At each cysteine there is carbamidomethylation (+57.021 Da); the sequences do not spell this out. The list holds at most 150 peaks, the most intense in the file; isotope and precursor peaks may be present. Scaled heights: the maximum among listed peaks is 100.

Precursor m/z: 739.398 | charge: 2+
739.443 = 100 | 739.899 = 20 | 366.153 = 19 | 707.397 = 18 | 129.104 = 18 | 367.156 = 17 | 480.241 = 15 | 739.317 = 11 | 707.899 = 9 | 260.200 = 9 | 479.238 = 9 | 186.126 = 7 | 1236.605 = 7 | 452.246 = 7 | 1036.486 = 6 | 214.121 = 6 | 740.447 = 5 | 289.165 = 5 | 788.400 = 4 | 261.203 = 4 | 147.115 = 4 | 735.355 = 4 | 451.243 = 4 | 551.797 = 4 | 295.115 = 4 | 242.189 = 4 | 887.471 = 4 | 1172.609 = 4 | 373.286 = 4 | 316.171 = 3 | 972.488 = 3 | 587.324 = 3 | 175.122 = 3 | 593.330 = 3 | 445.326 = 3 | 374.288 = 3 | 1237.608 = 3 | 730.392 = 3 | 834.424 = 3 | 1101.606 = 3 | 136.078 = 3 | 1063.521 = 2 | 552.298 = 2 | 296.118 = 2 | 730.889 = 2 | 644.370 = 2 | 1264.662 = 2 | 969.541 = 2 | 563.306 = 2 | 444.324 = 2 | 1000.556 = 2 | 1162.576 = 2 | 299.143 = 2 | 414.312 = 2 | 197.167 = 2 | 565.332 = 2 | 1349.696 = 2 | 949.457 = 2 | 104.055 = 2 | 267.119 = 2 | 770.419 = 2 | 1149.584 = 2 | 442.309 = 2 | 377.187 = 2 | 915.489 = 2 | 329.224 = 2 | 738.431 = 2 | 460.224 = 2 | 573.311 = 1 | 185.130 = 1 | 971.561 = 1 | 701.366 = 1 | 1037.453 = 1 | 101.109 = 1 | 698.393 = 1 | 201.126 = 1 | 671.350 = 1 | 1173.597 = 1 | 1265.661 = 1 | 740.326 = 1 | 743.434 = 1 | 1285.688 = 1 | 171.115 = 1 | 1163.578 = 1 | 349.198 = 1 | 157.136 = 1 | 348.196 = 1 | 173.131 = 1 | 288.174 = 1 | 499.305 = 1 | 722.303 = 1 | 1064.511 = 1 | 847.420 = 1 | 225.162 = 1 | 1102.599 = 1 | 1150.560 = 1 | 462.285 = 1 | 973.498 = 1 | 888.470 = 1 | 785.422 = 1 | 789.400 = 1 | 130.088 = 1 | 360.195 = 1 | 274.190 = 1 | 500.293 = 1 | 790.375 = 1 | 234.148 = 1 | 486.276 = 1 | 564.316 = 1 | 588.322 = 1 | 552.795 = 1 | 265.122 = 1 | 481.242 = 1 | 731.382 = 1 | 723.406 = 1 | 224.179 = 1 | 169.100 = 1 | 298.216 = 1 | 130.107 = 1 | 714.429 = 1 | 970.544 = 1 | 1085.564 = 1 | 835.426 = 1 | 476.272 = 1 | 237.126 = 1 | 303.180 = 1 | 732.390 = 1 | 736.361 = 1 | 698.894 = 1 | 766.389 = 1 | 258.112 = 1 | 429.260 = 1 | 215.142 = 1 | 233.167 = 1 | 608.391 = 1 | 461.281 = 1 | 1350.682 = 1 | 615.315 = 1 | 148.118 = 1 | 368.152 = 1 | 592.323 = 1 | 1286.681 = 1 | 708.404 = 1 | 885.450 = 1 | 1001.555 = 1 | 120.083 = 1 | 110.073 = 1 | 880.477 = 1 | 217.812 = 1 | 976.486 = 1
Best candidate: KLSISDVGDM[+15.9949]IQR (99%)
Formula: C61H108N18O22S
Intensity explained: 20%
Bond coverage: 10 of 12
Precursor neutral mass: 1476.781 Da
Peak identities: 101.109 [a(1)], 104.055 [immonium M], 175.122 [y(1)], 224.179 [b(2)-H2O], 225.162 [b(2)-NH3], 242.189 [b(2)], 303.180 [y(2)], 329.224 [b(3)], 414.312 [a(4)], 442.309 [b(4)], 499.305 [y(4)-CH4SO], 563.306 [y(4)], 644.370 [b(6)], 707.397 [precursor-CH4SO²⁺], 707.899 [precursor-CH4SO²⁺ iso1], 708.404 [precursor-CH4SO²⁺ iso2], 730.392 [precursor-H2O²⁺], 730.889 [precursor-H2O²⁺ iso1], 735.355 [y(6)], 736.361 [y(6) iso1], 743.434 [b(7)], 834.424 [y(7)], 835.426 [y(7) iso1], 885.450 [y(8)-CH4SO], 915.489 [b(9)], 949.457 [y(8)], 972.488 [y(9)-CH4SO], 973.498 [y(9)-CH4SO iso1], 1036.486 [y(9)], 1172.609 [y(11)-CH4SO], 1236.605 [y(11)], 1237.608 [y(11) iso1], 1285.688 [y(12)-CH4SO], 1286.681 [y(12)-CH4SO iso1], 1349.696 [y(12)]

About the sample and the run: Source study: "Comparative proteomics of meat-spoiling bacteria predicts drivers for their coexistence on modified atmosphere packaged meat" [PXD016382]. Sample details: material: bacterial cells; medium: meat simulation medium; time: exponential growth phase. Proteins were cut into peptides with trypsin. Spectra from Q Exactive HF-X, fragmentation method HCD.